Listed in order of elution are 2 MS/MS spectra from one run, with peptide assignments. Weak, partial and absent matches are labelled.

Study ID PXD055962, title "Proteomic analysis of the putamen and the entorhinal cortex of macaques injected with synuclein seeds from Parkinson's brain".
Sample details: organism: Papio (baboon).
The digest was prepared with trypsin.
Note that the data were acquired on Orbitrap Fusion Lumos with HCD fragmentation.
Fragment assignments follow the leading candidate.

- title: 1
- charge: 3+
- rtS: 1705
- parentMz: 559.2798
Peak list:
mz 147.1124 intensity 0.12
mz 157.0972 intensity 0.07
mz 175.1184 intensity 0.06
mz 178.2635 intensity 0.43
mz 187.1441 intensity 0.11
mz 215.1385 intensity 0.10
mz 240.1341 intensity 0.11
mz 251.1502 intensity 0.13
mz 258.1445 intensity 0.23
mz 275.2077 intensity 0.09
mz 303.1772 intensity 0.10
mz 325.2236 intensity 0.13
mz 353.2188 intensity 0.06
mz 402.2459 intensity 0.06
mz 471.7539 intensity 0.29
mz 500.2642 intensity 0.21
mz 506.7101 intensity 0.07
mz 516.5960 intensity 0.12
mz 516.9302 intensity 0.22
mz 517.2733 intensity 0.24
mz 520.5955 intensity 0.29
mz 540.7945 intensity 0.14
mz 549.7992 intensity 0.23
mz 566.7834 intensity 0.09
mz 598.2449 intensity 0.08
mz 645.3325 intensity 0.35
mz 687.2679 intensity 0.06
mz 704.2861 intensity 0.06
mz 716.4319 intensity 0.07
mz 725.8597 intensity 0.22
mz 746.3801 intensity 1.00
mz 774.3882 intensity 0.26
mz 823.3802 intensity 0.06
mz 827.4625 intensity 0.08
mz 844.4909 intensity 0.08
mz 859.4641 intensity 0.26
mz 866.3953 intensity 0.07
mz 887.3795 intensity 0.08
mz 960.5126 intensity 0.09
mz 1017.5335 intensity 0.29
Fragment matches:
147.1124  y1
275.2077  y2
716.4319  y6
844.4909  y7
725.8597  y13++
774.3882  y14++
516.5960  y14+++
598.2449  b6
827.4625  y7-NH3
516.9302  y14+++ isotope
Suggested sequence: (cam)-APGAEDYAQQDVVKK
Reliability: 0.40
Runners-up: other 0.60

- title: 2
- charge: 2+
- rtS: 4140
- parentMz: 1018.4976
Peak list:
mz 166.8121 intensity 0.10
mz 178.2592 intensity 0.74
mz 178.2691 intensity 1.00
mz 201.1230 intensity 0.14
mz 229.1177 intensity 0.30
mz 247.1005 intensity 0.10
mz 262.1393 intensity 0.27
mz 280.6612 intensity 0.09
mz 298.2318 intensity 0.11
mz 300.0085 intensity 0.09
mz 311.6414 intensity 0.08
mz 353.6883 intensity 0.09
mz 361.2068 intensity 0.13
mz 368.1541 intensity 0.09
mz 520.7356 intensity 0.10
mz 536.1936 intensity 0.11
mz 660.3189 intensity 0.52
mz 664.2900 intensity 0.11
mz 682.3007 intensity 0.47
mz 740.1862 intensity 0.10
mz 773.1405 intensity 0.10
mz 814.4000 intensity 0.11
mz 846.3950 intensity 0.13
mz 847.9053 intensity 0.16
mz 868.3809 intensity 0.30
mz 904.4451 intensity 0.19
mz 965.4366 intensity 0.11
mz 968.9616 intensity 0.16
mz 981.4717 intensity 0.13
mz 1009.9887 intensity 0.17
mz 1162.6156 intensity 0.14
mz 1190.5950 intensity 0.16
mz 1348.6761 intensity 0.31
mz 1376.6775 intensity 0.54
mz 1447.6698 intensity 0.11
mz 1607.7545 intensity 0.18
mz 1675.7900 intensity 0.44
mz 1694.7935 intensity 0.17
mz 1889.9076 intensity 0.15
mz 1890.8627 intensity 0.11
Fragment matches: none
Suggested sequence: no confident match